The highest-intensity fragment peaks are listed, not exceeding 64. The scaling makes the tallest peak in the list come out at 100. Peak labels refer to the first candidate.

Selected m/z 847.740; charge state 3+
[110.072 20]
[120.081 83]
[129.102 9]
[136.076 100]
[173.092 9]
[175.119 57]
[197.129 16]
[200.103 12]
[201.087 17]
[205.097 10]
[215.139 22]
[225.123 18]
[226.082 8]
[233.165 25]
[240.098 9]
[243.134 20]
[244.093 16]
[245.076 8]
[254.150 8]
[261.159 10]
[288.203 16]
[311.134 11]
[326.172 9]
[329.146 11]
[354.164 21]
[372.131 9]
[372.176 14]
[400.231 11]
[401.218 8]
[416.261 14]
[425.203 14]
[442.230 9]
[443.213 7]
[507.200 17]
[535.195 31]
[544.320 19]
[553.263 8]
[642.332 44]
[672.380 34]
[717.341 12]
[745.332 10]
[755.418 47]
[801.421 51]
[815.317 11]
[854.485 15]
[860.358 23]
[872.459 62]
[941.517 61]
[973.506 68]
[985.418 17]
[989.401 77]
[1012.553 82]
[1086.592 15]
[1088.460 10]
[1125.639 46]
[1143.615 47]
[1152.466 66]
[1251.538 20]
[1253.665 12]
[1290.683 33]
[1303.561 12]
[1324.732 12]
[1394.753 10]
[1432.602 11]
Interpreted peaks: 175.12 -> y1 +R, 288.20 -> y2 +L, 416.26 -> y3 +Q, 544.32 -> y4 +Q, 672.38 -> y5 +Q, 801.42 -> y6 +E, 401.22 -> y6^2, 872.46 -> y7 +A, 973.51 -> y8 +T, 1086.59 -> y9 +L, 1143.62 -> y10 +G, 1290.68 -> y11 +F, 372.13 -> b3 +M[Oxidation]SH, 535.20 -> b4 +Y, 745.33 -> b6 +PI, 860.36 -> b7 +D, 989.40 -> b8 +E, 1152.47 -> b9 +Y, 1251.54 -> b10 +V, 507.20 -> a4, 717.34 -> a6, 173.09 -> int TA, 197.13 -> int LT-18, 201.09 -> int AE, 205.10 -> int FG, 215.14 -> int LT, 245.08 -> int DE, 311.13 -> int AEQ-18, 326.17 -> int PID, 329.15 -> int AEQ, 110.07 -> Imm-H, 120.08 -> Imm-F, 136.08 -> Imm-Y
Sequence: M[Oxidation]SHYPIDEYVFGLTAEQQQLR
Confidence in the match: very likely
Modifications: oxidation on M1
Formula: C113H169N29O36S
Matched intensity: 62%
Taxon: Spodoptera frugiperda
Observed mass: 2540.198 Da

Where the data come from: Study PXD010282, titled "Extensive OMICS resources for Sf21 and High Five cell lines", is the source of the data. The study covers Spodoptera frugiperda and Trichoplusia ni. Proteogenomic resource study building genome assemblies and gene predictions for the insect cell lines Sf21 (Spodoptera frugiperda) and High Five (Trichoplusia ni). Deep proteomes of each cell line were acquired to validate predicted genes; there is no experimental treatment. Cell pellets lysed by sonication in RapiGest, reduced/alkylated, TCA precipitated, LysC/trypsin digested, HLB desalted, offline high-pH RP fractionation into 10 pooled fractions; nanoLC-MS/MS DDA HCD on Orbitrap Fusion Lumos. Experimental condition: strain: Sf21; material: cells; extract: tryptic peptides, high pH reversed-phase prefractionated; method: MaxQuant Andromeda peak list, HCD FTMS. Digest: trypsin. Charge deconvolution was applied to those fragments whose charge was readable.